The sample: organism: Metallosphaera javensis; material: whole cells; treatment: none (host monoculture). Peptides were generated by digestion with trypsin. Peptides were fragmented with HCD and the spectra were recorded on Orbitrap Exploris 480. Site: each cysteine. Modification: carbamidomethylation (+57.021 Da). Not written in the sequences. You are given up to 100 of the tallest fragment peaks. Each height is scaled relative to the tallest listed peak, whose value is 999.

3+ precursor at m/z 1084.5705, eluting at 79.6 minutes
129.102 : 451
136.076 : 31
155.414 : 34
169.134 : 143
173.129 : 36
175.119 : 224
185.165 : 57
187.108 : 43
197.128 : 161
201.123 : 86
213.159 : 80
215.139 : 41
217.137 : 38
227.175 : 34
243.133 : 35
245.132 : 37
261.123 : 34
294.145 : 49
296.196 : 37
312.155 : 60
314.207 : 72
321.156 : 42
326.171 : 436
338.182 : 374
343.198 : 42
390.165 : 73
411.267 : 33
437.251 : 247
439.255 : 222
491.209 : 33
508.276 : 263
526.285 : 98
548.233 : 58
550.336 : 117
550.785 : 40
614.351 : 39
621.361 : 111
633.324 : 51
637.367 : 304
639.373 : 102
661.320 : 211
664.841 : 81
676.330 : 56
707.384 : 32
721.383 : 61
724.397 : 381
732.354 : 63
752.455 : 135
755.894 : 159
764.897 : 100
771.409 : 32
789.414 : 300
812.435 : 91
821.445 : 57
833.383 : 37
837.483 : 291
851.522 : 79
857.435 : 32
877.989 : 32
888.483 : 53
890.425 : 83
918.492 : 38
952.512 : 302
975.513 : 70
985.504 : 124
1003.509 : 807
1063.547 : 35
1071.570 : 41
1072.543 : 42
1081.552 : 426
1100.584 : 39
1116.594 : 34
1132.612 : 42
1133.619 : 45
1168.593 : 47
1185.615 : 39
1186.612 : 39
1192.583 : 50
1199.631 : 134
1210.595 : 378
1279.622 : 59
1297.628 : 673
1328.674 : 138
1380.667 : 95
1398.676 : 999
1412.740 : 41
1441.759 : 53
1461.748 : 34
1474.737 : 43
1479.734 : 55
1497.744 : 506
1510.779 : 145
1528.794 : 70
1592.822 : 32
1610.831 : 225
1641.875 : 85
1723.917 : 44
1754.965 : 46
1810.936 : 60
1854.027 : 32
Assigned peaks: nothing assigned
Call: no peptide assigned
Observed mass: 3250.690 Da